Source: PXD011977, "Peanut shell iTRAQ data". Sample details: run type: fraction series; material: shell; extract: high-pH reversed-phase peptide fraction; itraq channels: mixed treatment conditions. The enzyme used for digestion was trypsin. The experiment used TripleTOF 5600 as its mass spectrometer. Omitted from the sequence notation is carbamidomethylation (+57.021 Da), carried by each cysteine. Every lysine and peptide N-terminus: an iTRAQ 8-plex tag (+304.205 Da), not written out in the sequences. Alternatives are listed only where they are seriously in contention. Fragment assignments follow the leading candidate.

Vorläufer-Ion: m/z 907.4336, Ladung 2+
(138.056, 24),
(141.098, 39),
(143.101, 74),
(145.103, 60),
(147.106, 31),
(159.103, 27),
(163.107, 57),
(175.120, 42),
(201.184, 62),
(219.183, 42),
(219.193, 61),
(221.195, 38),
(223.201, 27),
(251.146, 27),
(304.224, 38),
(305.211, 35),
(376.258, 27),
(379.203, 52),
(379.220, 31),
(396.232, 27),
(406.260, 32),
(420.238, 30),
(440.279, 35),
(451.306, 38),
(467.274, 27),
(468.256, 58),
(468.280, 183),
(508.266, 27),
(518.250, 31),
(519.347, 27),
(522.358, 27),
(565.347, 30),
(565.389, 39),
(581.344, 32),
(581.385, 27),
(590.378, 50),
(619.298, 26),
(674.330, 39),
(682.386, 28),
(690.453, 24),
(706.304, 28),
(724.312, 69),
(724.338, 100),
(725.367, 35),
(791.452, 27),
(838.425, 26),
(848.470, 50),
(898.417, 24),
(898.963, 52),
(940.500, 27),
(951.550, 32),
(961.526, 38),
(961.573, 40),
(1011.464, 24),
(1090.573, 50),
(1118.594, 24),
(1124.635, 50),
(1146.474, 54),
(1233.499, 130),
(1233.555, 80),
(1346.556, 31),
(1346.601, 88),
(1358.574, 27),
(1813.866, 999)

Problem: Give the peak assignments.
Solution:
175.120  y1 +R
379.203  y3 +GF
724.338  y6 +SEE
1146.474  y10
1233.499  y11 +S
1346.601  y12 +I
468.280  b1 +Y
619.298  y5-H2O
706.304  y6-H2O
440.279  a1
898.417  prec-H2O^2
1813.866  prec

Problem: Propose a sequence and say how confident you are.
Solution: YISGSYDSEEGFR
Probability: 0.99

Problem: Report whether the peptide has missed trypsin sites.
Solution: No.

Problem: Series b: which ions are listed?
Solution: b1.

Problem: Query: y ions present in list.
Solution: y1, y3, y6, y10, y11 and y12.